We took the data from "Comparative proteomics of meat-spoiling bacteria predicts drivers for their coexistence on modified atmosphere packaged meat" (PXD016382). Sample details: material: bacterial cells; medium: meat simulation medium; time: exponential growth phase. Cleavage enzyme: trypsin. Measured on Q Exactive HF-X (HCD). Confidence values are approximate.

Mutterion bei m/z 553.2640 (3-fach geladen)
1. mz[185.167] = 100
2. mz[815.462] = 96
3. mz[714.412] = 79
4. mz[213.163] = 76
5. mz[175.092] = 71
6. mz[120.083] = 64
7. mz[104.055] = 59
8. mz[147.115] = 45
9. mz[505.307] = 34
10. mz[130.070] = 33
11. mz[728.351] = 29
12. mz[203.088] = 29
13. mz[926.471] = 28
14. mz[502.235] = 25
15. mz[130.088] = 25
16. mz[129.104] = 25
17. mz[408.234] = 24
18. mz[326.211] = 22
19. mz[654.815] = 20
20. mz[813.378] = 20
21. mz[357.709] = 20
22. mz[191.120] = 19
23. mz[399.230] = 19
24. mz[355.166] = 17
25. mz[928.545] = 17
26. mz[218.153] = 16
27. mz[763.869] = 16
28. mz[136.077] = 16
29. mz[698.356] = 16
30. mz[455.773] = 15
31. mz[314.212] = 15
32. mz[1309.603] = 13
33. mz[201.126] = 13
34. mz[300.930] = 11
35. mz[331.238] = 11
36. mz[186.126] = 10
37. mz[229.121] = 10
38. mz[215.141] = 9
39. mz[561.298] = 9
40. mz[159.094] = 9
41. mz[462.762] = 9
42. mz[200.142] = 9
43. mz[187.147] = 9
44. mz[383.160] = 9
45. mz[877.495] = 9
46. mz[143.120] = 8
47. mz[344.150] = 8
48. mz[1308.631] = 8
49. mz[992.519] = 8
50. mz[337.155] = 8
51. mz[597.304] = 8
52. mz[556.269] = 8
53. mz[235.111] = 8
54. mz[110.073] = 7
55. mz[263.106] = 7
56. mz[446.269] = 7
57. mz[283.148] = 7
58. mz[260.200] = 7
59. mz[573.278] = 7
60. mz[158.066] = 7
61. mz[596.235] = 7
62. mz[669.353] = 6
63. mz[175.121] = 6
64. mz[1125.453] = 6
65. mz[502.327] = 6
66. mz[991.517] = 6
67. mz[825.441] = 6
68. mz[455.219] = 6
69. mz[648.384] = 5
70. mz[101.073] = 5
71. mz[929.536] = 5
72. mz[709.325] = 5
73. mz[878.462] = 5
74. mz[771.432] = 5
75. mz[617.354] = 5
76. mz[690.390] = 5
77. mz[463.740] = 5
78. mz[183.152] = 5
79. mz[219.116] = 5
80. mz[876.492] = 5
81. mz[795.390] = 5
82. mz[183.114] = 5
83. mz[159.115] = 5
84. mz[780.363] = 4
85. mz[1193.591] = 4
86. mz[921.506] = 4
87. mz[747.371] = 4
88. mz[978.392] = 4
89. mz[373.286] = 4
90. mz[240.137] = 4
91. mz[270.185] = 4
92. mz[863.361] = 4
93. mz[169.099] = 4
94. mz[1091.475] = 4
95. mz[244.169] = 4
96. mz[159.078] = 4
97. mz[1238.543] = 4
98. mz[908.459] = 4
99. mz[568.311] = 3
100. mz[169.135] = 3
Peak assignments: [(147.115, "y1 +K"), (218.153, "y2 +A"), (331.238, "y3 +L"), (446.269, "y4 +D"), (561.298, "y5 +D"), (698.356, "y6 +H"), (813.378, "y7 +D"), (926.471, "y8 +L"), (463.740, "y8²⁺"), (1193.591, "y11 +N(-17.03)GI"), (597.304, "y11²⁺"), (1308.631, "y12 +D"), (654.815, "y12²⁺"), (728.351, "y13²⁺ +F"), (763.869, "y14²⁺ +A"), (203.088, "b2 +MA"), (129.104, "y1-H2O"), (130.088, "y1-NH3"), (200.142, "y2-H2O"), (201.126, "y2-NH3"), (314.212, "y3-NH3"), (908.459, "y8-H2O"), (455.219, "y8-NH3²⁺"), (175.092, "a2"), (344.150, "internal DDL"), (383.160, "internal DN(-17.03)GI"), (399.230, "internal GILD"), (104.055, "Imm-M"), (110.073, "Imm-H"), (120.083, "Imm-F")]
Best candidate: MAFDN(-17.03)GILDHDDLAK (likely)